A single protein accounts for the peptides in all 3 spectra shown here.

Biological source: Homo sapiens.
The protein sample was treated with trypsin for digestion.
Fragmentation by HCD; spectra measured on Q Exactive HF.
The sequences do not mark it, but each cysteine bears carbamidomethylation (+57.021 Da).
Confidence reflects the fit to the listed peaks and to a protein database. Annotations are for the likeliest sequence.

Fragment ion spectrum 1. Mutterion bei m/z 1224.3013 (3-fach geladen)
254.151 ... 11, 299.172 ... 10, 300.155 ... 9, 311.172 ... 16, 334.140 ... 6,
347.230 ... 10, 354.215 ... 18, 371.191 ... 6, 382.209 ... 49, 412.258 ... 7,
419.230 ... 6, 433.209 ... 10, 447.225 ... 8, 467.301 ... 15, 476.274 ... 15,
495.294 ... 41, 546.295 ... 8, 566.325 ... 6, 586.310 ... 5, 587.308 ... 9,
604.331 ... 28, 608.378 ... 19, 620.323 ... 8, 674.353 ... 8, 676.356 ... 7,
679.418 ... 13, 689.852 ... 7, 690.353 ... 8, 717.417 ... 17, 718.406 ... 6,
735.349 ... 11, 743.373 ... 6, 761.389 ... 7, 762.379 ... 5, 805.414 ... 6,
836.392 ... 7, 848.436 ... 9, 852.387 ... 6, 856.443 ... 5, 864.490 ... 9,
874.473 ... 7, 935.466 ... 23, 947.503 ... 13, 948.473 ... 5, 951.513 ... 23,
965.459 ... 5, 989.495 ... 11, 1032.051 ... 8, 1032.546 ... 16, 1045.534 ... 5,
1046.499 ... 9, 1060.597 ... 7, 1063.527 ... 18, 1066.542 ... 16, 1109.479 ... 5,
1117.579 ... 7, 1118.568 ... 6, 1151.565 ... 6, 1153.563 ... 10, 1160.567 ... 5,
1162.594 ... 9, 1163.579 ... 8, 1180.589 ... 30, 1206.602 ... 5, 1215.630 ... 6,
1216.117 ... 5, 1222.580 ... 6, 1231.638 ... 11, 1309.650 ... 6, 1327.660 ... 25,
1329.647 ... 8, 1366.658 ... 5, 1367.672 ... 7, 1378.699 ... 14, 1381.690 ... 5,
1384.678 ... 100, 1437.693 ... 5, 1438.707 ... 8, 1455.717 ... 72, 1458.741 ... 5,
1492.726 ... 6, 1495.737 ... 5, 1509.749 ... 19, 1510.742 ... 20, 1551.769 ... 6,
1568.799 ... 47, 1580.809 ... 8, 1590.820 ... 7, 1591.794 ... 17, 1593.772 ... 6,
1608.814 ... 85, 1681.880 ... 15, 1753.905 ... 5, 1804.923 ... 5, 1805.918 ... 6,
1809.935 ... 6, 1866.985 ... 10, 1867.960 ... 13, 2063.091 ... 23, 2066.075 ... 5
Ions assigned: 254.15 = internal PVG | 299.17 = internal GGAI | 300.16 = b3 | 311.17 = internal PVGG | 334.14 = internal DAF | 347.23 = y3 | 371.19 = internal IQE | 382.21 = internal PVGGA | 419.23 = a4 | 433.21 = internal DAFV | 447.23 = b4 | 476.27 = y4 | 495.29 = internal PVGGAI | 546.30 = b5 | 587.31 = y5-NH3 | 604.33 = y5 | 674.35 = b6 | 689.85 = b12++ | 690.35 = b12++ isotope | 717.42 = y6 | 743.37 = b7-H2O | 761.39 = b7 | 864.49 = y7 | 874.47 = b8 | 951.51 = y8 | 989.50 = b9 | 1032.05 = y20++ | 1032.55 = y20++ isotope | 1066.54 = y9 | 1117.58 = b10 | 1162.59 = y10-H2O | 1180.59 = y10 | 1231.64 = b11 | 1309.65 = y11-H2O | 1327.66 = y11 | 1366.66 = y12-H2O | 1367.67 = y12-NH3 | 1378.70 = b12 | 1384.68 = y12 | 1437.69 = y13-H2O | 1438.71 = y13-NH3 | 1455.72 = y13 | 1492.73 = b13-NH3 | 1509.75 = b13 | 1510.74 = b13 isotope | 1551.77 = y14-NH3 | 1568.80 = y14 | 1590.82 = b14-H2O | 1591.79 = b14-NH3 | 1608.81 = b14 | 1681.88 = y15 | 1753.91 = b33-H2O++ | 1804.92 = b16 | 1805.92 = b16 isotope | 1809.94 = y17 | 1866.99 = y18 | 2063.09 = y20
Best match: IDAFVQSLDKNFMVPVGGAIIAGFNDSFIQEISK 0.99

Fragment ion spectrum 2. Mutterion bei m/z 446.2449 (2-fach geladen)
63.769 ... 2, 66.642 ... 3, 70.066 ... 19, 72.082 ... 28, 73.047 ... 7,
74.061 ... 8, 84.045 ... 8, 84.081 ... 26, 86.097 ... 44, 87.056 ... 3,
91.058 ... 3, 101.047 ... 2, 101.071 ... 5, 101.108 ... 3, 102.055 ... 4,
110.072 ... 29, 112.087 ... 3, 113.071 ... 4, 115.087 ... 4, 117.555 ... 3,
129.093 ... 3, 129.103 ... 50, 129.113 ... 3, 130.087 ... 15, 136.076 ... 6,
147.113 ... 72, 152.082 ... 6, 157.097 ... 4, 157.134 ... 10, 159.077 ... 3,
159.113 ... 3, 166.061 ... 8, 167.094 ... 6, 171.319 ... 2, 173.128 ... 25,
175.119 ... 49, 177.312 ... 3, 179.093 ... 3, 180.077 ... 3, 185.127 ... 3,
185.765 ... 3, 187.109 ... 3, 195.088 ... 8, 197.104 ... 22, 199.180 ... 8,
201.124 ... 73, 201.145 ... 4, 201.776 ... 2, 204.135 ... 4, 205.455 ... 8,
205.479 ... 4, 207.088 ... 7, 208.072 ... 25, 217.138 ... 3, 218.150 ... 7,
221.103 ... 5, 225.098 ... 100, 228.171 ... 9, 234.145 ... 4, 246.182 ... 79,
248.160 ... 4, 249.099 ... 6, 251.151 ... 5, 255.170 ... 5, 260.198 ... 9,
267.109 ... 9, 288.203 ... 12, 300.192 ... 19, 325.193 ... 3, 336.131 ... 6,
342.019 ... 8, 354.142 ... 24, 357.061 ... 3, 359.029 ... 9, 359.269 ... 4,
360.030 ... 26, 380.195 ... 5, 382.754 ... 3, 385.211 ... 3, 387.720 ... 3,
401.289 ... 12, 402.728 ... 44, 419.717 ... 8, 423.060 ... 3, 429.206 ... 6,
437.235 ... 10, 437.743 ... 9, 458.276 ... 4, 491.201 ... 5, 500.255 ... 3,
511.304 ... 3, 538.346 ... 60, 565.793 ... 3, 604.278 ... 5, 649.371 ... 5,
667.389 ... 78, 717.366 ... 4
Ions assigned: 84.05 = E-H2O immonium | 86.10 = L/I immonium | 102.06 = E immonium | 110.07 = H immonium | 112.09 = R-NH3 immonium | 129.11 = R immonium | 175.12 = y1 | 197.10 = a2 | 207.09 = b2-H2O | 225.10 = b2 | 249.10 = internal HE-H2O | 251.15 = internal HL | 267.11 = internal HE | 288.20 = y2 | 325.19 = y5-H2O++ | 336.13 = b3-H2O | 354.14 = b3 | 380.20 = internal EHL | 401.29 = y3 | 402.73 = y6++ | 437.24 = precursor-H2O++ | 491.20 = b4 | 538.35 = y4 | 667.39 = y5 | 717.37 = b6
Best match: SHEHLIR 0.99

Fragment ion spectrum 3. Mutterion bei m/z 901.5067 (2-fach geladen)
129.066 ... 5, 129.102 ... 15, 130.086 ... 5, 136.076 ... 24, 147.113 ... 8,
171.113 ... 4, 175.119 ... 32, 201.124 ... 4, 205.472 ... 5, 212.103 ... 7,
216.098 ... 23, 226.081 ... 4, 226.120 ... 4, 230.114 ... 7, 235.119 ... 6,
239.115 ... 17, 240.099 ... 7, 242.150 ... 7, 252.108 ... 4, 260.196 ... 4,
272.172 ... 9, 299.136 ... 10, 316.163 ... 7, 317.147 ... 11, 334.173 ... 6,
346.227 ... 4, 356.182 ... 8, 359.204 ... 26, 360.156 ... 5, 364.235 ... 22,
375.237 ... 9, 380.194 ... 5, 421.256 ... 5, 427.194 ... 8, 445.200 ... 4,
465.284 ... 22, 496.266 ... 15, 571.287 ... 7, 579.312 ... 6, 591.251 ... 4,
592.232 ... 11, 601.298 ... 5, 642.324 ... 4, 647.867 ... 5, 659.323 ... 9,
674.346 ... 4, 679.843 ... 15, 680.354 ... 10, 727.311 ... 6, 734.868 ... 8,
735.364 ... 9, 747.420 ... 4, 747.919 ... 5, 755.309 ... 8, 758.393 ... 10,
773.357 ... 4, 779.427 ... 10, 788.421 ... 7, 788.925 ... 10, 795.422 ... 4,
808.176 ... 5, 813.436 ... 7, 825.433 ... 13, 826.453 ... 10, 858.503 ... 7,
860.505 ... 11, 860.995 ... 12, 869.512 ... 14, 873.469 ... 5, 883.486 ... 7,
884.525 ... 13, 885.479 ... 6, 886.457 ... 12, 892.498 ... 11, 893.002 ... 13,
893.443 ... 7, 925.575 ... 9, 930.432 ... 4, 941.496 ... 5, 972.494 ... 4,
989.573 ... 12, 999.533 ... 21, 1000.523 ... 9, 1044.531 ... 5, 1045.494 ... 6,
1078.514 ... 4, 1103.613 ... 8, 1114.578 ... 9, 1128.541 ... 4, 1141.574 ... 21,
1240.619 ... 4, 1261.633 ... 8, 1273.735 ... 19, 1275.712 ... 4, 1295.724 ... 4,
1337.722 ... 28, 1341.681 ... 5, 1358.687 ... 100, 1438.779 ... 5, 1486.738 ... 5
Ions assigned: 129.10 = y1-H2O | 130.09 = y1-NH3 | 147.11 = y1 | 260.20 = y2 | 346.23 = b3-H2O | 364.24 = b3 | 465.28 = b4 | 579.31 = y5 | 647.87 = b12++ | 779.43 = y7 | 788.42 = y14++ | 788.93 = y14++ isotope | 795.42 = b7-H2O | 813.44 = b7 | 892.50 = precursor-H2O++ | 893.00 = precursor-NH3++ | 925.58 = y9-CH4SO | 989.57 = y9 | 1103.61 = y10 | 1273.74 = y12-CH4SO | 1337.72 = y12 | 1438.78 = y13
Best match: LLHTPHNPISLAM(+15.99)TLK 0.99

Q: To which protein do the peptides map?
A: O-phosphoseryl-tRNA(Sec) selenium transferase (SEPSECS, Q9HD40).

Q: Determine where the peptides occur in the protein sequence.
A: SHEHLIR (27-33), IDAFVQSLDKNFMVPVGGAIIAGFNDSFIQEISK (275-308), LLHTPHNPISLAMTLK (363-378).

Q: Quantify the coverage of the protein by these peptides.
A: A total of 57 of 501 residues (11%).